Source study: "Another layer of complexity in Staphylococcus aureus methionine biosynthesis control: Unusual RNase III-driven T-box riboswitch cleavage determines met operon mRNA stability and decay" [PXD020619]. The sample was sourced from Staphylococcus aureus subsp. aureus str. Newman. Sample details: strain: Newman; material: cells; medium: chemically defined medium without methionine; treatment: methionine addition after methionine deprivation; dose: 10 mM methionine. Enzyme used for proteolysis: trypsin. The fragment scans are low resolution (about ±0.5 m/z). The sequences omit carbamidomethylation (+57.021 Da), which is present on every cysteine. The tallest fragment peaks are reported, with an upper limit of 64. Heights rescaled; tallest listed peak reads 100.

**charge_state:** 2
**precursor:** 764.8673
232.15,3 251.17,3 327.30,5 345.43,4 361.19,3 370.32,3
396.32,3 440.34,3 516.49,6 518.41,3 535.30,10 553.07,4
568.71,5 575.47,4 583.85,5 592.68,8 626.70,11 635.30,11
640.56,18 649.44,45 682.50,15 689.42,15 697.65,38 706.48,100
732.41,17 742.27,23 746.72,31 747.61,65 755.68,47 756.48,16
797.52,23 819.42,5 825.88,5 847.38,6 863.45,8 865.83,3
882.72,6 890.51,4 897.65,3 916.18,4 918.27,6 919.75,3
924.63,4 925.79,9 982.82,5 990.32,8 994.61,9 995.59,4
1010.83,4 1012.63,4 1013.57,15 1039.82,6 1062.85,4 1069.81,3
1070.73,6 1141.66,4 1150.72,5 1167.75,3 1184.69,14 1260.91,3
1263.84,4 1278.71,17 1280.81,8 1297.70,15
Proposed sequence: NK[Label:13C(6)15N(2)]HFFDSEGNLNV
How sure: very high, 99%
PTMs: a heavy SILAC label on K2
Elemental formula: C61[13C]6H97N17[15N]2O22
Calculated mass: 1527.7198 Da
Precursor error: +0.2 ppm
Backbone bonds with an ion: 10 of 12
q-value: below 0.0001
Protein: Amidophosphoribosyltransferase (purF, P65831)
Location: 482-494
Observed mass: 1527.720 Da
Fragment matches:
m/z 232.15: y2
m/z 345.43: y3
m/z 516.49: y5
m/z 732.41: y7
m/z 994.61: y9
m/z 1141.66: y10
m/z 1278.71: y11
m/z 251.17: b2
m/z 535.30: b4
m/z 682.50: b5
m/z 797.52: b6
m/z 1013.57: b8
m/z 1070.73: b9
m/z 1184.69: b10
m/z 1297.70: b11
m/z 649.44: b11^2+
m/z 706.48: b12^2+
m/z 327.30: y3-H2O
m/z 370.32: b3-H2O
m/z 518.41: b4-NH3
m/z 1167.75: b10-NH3
m/z 1280.81: b11-NH3
m/z 697.65: b12-H2O^2+
m/z 755.68: parent-H2O^2+